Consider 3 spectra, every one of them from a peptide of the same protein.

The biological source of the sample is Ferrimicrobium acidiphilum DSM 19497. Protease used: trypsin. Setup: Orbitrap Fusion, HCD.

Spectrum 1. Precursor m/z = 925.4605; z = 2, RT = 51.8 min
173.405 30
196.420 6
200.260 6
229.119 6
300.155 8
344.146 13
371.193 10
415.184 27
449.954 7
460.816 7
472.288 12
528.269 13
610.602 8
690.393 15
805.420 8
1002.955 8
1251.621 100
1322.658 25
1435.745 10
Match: DIDALAPYWDAFPSLR (near certain, 99%)
Identified fragments:
  472.288 y4
  690.393 y6
  805.420 y7
  1251.621 y10
  1322.658 y11
  1435.745 y12
  229.119 b2
  344.146 b3
  415.184 b4
  528.269 b5
  300.155 int. IDA
  371.193 int. DALA

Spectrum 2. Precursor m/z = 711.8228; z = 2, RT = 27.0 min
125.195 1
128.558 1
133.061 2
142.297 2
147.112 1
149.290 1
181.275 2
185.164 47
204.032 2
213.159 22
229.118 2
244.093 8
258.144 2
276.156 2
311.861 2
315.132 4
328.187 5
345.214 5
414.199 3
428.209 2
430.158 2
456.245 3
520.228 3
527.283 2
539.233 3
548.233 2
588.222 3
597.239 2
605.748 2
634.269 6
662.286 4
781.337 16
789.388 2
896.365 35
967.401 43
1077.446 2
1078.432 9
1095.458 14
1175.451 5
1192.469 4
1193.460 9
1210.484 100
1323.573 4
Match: VIDQADFNDEEK (near certain, 99%)
Identified fragments:
  147.112 y1
  276.156 y2
  520.228 y4
  634.269 y5
  781.337 y6
  896.365 y7
  967.401 y8
  1095.458 y9
  548.233 y9^2+
  1210.484 y10
  605.748 y10^2+
  1323.573 y11
  662.286 y11^2+
  213.159 b2
  328.187 b3
  456.245 b4
  527.283 b5
  258.144 y2-H2O
  1077.446 y9-H2O
  1078.432 y9-NH3
  539.233 y9-H2O^2+
  1192.469 y10-H2O
  1193.460 y10-NH3
  597.239 y10-NH3^2+
  185.164 a2
  229.118 int. ID
  244.093 int. DQ
  315.132 int. DQA
  430.158 int. DQAD

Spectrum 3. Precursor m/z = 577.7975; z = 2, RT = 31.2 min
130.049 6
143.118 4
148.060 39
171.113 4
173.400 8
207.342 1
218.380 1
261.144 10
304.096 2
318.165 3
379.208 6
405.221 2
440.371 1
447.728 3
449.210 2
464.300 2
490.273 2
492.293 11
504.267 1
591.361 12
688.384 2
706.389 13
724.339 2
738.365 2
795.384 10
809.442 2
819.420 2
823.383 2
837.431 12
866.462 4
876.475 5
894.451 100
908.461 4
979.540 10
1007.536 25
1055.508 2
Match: VAAHLVDMGLE (near certain, 99%)
Identified fragments:
  148.060 y1
  261.144 y2
  318.165 y3
  449.210 y4
  1055.508 y10
  171.113 b2
  379.208 b4
  492.293 b5
  591.361 b6
  706.389 b7
  837.431 b8
  894.451 b9
  447.728 b9^2+
  1007.536 b10
  504.267 b10^2+
  130.049 y1-H2O
  688.384 b7-H2O
  819.420 b8-H2O
  143.118 a2
  464.300 a5
  979.540 a10
  304.096 int. DMG

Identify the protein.
site-specific DNA-methyltransferase (adenine-specific) (hsdM, A0A0D8FU30).

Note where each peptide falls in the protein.
VIDQADFNDEEK (93-104), DIDALAPYWDAFPSLR (458-473), VAAHLVDMGLE (800-810).

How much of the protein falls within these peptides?
39 out of 810 residues (5%).